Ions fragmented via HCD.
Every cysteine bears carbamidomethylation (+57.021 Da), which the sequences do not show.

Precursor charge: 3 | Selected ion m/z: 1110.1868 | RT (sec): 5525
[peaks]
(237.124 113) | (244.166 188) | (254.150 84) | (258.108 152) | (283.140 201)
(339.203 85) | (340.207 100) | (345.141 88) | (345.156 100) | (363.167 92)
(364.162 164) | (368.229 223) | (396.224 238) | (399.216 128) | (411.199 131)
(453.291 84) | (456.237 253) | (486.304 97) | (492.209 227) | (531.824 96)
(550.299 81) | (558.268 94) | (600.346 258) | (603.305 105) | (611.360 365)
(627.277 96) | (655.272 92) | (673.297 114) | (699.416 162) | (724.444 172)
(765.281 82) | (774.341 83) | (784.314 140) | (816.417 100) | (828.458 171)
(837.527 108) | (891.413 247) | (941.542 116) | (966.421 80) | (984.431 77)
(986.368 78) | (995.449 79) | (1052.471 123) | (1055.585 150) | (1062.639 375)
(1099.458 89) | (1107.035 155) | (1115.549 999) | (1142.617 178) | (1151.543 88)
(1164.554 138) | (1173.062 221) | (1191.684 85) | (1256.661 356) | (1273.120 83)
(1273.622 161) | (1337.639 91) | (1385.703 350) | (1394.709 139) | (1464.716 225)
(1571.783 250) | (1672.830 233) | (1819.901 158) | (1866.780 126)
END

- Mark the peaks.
  - 258.108: int(QE)
- 283.140: int(PGQ)
- 345.141: int(SQE)
- 345.156: b3-H2O
- 363.167: b3
- 411.199: int(PGQQ)
- 486.304: y4
- 492.209: b4
- 558.268: int(PGQQF)
- 600.346: y5
- 627.277: a5
- 655.272: b5
- 699.416: y6
- 784.314: b6
- 828.458: y7
- 941.542: y8
- 966.421: b8-H2O
- 984.431: b8
- 1055.585: y9
- 1099.458: b9
- 1107.035: y19-NH3++
- 1115.549: y19++
- 1142.617: y10
- 1164.554: y20-NH3++
- 1173.062: y20++
- 1256.661: y11
- 1273.120: y22++
- 1273.622: y22++ isotope
- 1337.639: y23++
- 1385.703: y12
- 1571.783: y13
- 1672.830: y14
- 1819.901: y15

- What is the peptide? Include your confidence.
  FSQEYESIDPGQQFTWENSNLEVNKPKN
Estimated probability: 99%

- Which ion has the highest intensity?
  Identity of m/z 1115.549: y19++ - the last 19 residues (PGQQFTWENSNLEVNKPKN), charge 2+.